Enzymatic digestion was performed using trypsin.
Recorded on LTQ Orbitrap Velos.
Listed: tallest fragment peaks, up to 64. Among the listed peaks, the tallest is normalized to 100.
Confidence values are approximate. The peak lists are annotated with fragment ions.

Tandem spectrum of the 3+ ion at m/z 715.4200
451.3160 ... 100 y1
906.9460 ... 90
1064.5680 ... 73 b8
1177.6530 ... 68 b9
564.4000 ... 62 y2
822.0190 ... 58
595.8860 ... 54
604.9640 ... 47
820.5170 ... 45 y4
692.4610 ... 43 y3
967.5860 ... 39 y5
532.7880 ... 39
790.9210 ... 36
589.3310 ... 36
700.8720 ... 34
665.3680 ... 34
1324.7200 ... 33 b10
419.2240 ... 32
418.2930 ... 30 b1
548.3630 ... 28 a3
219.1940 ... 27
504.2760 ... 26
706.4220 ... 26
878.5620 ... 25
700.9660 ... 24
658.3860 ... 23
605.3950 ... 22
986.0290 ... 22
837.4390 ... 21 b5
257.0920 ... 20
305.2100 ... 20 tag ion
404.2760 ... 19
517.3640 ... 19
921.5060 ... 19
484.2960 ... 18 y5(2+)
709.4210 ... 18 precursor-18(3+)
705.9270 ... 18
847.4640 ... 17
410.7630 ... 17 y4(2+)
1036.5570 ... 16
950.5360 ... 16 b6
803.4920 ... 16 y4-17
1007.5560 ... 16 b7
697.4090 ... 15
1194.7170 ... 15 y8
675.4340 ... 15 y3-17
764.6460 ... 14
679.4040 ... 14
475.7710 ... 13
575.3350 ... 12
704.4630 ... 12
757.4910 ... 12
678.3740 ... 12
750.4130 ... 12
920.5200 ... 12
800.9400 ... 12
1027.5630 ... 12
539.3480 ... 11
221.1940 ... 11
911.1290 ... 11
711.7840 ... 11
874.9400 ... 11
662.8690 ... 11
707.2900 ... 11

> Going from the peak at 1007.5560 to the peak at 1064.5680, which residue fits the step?
The gap equals 57.0120 and corresponds to glycine (G), which has a residue mass of 57.0215.

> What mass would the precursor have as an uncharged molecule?
Mass (neutral) 2143.238 Da, computed as (m/z − 1.00728) × 3.

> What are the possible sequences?
(itraq8)-ITGNM(ox)LGGLFQQLK(itraq8)
Assignment confidence: 99%
Other candidates: none

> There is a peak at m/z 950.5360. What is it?
That peak, m/z 950.5360, is b6: the first 6 residues (ITGNML), charge 1+.

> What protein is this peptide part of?
RanBP2-type domain-containing protein (PHATRDRAFT_47697, B7G4K7), residues 2011 to 2024.